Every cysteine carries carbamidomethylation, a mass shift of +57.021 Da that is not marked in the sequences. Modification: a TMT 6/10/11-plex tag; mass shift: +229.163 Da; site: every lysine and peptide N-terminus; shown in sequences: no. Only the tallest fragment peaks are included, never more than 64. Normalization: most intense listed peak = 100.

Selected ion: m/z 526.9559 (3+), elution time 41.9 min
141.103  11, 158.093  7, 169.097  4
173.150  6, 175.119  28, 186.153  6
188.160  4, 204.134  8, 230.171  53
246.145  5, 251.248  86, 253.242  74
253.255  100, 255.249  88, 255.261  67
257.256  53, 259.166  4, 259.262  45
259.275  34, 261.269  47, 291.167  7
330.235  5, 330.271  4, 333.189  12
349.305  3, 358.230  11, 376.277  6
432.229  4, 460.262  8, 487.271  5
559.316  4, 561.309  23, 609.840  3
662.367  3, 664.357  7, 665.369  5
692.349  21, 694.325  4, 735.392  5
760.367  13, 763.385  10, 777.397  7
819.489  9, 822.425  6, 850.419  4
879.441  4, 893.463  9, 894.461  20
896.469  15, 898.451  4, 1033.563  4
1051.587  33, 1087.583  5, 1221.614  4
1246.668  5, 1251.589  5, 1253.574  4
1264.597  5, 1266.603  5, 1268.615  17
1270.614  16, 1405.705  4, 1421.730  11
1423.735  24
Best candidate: QEGTDKESAR
Assignment confidence: 90%
Elemental formula: C59[13C]8H113N17[15N]2O24; Calculated monoisotopic mass: 1577.8415 Da; Error: +2.8 ppm
Fragment annotation: 158.093 y1-17; 175.119 y1; 230.171 whole tag; 330.235 a1; 333.189 y3; 358.230 b1; 487.271 b2; 559.316 b6(2+); 760.367 b5; 819.489 y5; 1246.668 b7

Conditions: The sample originates from Mytilus galloprovincialis. Sample conditions: material: oocytes; multiplexed conditions: seawater control, DMSO 1.5 M, ethylene glycol 1.5 M, each cryoprotectant with flash freezing or monitored slow freezing; fraction: 1. Protease: trypsin. Tandem mass spectra were obtained on LTQ Orbitrap Elite.